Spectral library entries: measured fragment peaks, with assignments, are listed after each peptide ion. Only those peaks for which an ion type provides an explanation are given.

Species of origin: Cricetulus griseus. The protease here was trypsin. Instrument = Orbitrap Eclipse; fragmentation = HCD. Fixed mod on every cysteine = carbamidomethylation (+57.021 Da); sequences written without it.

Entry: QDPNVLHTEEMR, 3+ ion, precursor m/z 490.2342
175.12	184	y(1)
184.11	69	internal-PN-CO
186.12	106	internal-NV-CO
212.10	533	internal-PN
214.12	99	internal-NV
216.10	152	a(2)
226.08	277	b(2)-H2O
227.07	267	b(2)-NH3
244.09	212	b(2)
306.16	436	y(2)
311.17	419	internal-PNV
392.68	273	y(6)-H2O++
393.70	57	b(7)-H2O++
401.68	498	y(6)++
409.21	567	y(10)+++
424.26	108	internal-PNVL
435.20	154	y(3)
437.18	135	b(4)-H2O
438.16	75	b(4)-NH3
449.22	172	y(7)-H2O++
458.22	238	y(7)++
484.23	515	prec-H2O+++
484.56	534	prec-H2O+++ isotope
498.75	56	y(8)-H2O++
507.76	192	y(8)++
536.25	273	b(5)-H2O
555.77	92	y(9)-H2O++
556.27	128	y(9)-NH3++
561.32	75	internal-PNVLH
564.25	270	y(4)
564.78	361	y(9)++
604.30	170	y(10)-H2O++
604.80	186	y(10)-NH3++
613.31	843	y(10)++
649.33	204	b(6)-H2O
665.29	999	y(5)
670.82	66	y(11)++
784.34	119	y(6)-H2O
802.35	900	y(6)
915.44	461	y(7)
1014.51	131	y(8)
1128.55	58	y(9)
Assignment confidence: 0.99